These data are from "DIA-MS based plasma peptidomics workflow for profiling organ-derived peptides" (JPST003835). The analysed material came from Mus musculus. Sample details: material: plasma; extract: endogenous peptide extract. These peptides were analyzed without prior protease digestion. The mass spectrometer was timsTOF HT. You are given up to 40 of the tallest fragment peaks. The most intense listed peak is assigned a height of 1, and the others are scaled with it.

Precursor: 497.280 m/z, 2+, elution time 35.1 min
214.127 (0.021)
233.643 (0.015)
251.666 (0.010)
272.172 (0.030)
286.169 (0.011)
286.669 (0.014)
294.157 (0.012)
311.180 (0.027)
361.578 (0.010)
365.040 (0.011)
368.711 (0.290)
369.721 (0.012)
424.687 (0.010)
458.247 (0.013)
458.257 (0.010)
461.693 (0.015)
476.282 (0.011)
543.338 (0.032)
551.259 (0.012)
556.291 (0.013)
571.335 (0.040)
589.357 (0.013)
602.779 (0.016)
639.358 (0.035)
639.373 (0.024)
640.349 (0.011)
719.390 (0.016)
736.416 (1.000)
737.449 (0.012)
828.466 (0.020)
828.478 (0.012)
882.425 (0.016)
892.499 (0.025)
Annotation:
y5 639.358
y6 +P 736.416
y6 2+ 368.711
y8 +GV 892.499
b8 828.478
y6-NH3 719.390
internal PGRFL 571.335
Top hit: TGVPGRFLF - confident, 99%
Monoisotopic mass: 992.5444 Da
Share of listed intensity explained: 78%
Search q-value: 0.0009
Order taken from the database: G2-V3, G5-L8